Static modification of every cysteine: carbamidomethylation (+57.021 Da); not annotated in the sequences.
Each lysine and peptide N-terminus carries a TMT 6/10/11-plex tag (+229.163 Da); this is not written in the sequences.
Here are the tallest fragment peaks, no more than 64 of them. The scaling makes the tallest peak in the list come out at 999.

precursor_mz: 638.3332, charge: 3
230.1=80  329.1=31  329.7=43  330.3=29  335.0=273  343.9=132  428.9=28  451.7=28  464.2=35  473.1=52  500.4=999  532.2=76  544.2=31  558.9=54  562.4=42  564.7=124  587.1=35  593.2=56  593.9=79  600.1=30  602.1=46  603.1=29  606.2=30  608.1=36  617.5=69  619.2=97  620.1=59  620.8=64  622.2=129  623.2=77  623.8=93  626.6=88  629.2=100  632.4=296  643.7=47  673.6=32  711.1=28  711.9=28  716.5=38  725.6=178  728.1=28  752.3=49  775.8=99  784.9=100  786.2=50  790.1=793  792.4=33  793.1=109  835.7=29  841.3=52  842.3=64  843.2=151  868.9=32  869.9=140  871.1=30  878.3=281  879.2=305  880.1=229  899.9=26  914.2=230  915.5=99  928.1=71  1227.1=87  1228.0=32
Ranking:
1. VKPTDEGTYECR	confident
Modified residues: only the fixed ones | Elemental formula: C76[13C]8H135N19[15N]2O27S | Theoretical neutral mass: 1911.9766 Da | Mass error: +0.6 ppm | Explained intensity: 53% | Bond coverage: 9 of 11 | Neutral mass: 1911.978 Da | Stretches of unproven order: P3-D5
Fragment ions:
b1	329.1
y2	335.0
b2++	343.9
b5++	500.4
b6++	564.7
b7++	593.2
p-H2O+++	632.4
b8++	643.7
y5-NH3	711.1
b9++	725.6
y5	728.1
y6	784.9
b10++	790.1
y11++	793.1
b11++	869.9
y7	914.2
y10	1227.1
y10 iso1	1228.0

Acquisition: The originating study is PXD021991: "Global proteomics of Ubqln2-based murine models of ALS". Species listed for the study: Homo sapiens and Mus musculus. Digestion enzyme: trypsin. MS2 fragmentation method: CID. Expect fragment mass errors of up to 0.5 m/z.